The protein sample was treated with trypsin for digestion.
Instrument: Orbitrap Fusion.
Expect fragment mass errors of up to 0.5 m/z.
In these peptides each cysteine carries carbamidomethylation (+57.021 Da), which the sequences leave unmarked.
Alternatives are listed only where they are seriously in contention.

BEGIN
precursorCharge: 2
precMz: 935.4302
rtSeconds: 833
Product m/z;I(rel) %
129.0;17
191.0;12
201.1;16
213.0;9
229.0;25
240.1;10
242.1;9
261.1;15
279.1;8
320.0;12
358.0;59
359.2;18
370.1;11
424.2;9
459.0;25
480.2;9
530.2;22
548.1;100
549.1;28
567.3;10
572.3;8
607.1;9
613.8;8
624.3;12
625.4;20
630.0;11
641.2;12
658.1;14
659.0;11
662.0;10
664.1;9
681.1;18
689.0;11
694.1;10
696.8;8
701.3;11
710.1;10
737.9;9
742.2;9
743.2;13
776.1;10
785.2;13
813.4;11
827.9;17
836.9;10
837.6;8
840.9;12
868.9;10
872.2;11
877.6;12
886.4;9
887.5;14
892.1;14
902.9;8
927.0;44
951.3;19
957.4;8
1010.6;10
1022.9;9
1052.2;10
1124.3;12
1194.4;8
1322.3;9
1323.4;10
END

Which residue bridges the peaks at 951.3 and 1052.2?
The difference is 100.9, which corresponds to threonine (T), residue mass 101.0.

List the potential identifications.
- DKGKYTEETAAQPMETA - 0.99

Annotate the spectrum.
{"y2 +TA": 191.0, "y3 +E": 320.0, "y5 +PM": 548.1, "y14++": 785.2, "b8": 951.3, "b9 +T": 1052.2, "b11 +AA": 1194.4, "y5-H2O": 530.2, "y6-H2O": 658.1, "y5 13C": 549.1}

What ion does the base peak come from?
mz=548.1; ion=y5; description=the last 5 residues (PMETA), charge 1+

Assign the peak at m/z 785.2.
The ion observed at m/z 785.2 is y14++. It represents the last 14 residues (KYTEETAAQPMETA), charge 2+.

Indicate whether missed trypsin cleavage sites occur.
2, on the C-terminal side of K2 and K4.

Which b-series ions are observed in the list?
b8, b9 and b11.